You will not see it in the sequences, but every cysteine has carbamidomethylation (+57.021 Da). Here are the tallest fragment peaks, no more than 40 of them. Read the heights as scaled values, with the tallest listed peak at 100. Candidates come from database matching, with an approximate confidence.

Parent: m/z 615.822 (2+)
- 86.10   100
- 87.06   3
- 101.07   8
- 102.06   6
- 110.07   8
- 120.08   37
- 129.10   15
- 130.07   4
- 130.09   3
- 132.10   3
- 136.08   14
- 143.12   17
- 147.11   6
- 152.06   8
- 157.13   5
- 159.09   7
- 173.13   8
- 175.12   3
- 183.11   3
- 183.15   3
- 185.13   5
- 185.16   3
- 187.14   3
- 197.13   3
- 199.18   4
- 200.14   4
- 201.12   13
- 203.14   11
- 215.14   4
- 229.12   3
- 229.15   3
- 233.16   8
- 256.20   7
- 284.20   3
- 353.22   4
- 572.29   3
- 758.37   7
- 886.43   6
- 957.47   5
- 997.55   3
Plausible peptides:
1. VTEELWQAALA, probability 0.99
Molecular formula: C56H87N13O18; Matched intensity: 50%; Backbone bonds with an ion: 6 of 10
Peak labels:
Imm-L/I: 86.10
Imm-Q: 101.07
Imm-E: 102.06
Imm-W: 159.09
a2: 173.13
b2-H2O: 183.11
y2-H2O: 185.13
b2: 201.12
y2: 203.14
b5: 572.29
b6: 758.37
b7: 886.43
b8: 957.47

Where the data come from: Species of origin: Mus musculus. Sample details: strain: NOD; material: pancreatic islets. Digested with trypsin. Acquired on timsTOF. Processing: isotope clusters collapsed and converted to charge 1; other peaks left as measured.